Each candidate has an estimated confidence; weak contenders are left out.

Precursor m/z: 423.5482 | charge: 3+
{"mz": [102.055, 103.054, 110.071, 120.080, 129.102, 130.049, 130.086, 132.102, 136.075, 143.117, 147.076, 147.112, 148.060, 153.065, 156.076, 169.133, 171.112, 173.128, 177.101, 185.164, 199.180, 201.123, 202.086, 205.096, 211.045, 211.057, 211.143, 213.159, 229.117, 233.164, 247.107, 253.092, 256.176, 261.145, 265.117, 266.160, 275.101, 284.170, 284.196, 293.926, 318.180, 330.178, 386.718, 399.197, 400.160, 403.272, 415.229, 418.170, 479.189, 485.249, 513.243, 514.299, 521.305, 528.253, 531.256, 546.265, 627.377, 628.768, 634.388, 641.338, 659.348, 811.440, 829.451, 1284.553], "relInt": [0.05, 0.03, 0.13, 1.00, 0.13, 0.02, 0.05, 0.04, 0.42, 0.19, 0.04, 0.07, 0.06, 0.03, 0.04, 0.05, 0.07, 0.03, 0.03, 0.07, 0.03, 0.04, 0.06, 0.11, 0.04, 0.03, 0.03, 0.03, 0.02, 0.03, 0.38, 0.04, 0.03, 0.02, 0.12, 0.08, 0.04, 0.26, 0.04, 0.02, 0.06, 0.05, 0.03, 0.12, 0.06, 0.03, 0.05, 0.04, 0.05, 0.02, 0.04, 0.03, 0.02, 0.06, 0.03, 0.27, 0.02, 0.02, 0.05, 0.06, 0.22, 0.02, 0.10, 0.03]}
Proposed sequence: EYFGLLFDHK (0.99)
Modified residues: none
Error: -0.8 ppm
Share of listed intensity explained: 73%
Cleavages seen: 7 of 9
Protein: Band 4.1-like protein 1 (LOC116288924, A0A6P8HGD4)
Observed mass: 1267.623 Da
Fragment matches: {"a1": 102.055, "immonium H": 110.071, "immonium F": 120.080, "y1-18": 129.102, "y1-17": 130.086, "immonium Y": 136.075, "int GL-28": 143.117, "y1": 147.112, "int GL": 171.112, "int FG-28": 177.101, "int FG": 205.096, "int DH": 253.092, "a2": 265.117, "y2-18": 266.160, "b2-18": 275.101, "y2": 284.170, "int GLL": 284.196, "int FGL": 318.180, "y5(2+)": 330.178, "y6(2+)": 386.718, "y3": 399.197, "int FDH": 400.160, "y7(2+)": 415.229, "b4-18": 479.189, "int LFDH": 513.243, "y4-18": 528.253, "y4": 546.265, "y5-18": 641.338, "y5": 659.348, "y7-18": 811.440, "y7": 829.451}

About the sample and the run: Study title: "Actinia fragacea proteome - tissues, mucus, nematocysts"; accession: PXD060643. Material from Actinia fragacea was analysed. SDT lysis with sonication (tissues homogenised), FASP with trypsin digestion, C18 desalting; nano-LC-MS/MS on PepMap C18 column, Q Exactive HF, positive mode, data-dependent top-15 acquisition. Recorded for this sample: extract: SDT buffer protein extract, trypsin digest. The protease here was trypsin. Spectrometer: Q Exactive HF.